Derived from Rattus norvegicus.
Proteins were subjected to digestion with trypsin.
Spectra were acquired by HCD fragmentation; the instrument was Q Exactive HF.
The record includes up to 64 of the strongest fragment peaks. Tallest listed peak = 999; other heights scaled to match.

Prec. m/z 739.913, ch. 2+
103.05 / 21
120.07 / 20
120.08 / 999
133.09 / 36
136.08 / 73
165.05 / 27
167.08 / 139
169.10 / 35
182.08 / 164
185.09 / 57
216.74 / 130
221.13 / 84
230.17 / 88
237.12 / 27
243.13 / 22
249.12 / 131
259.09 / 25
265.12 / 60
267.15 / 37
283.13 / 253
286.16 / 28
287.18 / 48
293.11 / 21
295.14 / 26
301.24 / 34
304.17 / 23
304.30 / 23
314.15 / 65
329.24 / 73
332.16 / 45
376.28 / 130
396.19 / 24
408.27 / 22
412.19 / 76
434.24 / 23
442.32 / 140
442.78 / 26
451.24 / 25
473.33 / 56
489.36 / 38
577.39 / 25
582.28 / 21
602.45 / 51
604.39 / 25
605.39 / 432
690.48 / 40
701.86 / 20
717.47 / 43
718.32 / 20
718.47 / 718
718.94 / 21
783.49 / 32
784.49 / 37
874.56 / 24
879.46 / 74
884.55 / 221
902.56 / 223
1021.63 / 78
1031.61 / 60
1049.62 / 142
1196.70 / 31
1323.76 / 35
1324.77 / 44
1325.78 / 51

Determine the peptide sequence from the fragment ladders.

Precursor m/z = 739.913, charge = 2+, neutral mass = 1477.811 Da.

We read the b series from the N-terminus, starting from a proton (1.007):
b1 329.24: +328.23 = V with the terminal +229.16
b2 442.32: +113.08 = L/I
b3 605.39: +163.07 = Y
b4 718.47: +113.08 = L/I
b6 902.56: +184.09 = a gap consistent with P + S
b7 1049.62: +147.06 = F
b8 1196.70: +147.08 = F
Remaining mass between the last b ion and MH+ - H2O: 264.11 = a gap consistent with T + Y

What the steps support is (tmt)-VLYL(184.09 Da)FF(264.11 Da); they leave the rest open. Leu and Ile weigh the same, so both are written L.

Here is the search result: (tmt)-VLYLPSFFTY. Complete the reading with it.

Gap 184.09 -> PS (184.085)
Gap 264.11 -> TY (264.111)
Calculated mass 1477.806 Da; observed 1477.811 Da.

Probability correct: 99%
Fragment annotation: 120.08 [imm. F], 136.08 [imm. Y], 167.08 [int. PS-H2O], 182.08 [y1], 185.09 [int. PS], 221.13 [int. FT-CO], 230.17 [tag ion], 249.12 [int. FT], 265.12 [y2-H2O], 267.15 [int. FF-CO], 283.13 [y2], 295.14 [int. FF], 301.24 [a1], 314.15 [int. PSF-H2O], 329.24 [b1], 332.16 [int. PSF], 396.19 [int. FFT], 412.19 [y3-H2O], 442.32 [b2], 577.39 [a3], 605.39 [b3], 690.48 [a4], 718.47 [b4], 874.56 [a6], 884.55 [b6-H2O], 902.56 [b6], 1021.63 [a7], 1031.61 [b7-H2O], 1049.62 [b7], 1196.70 [b8]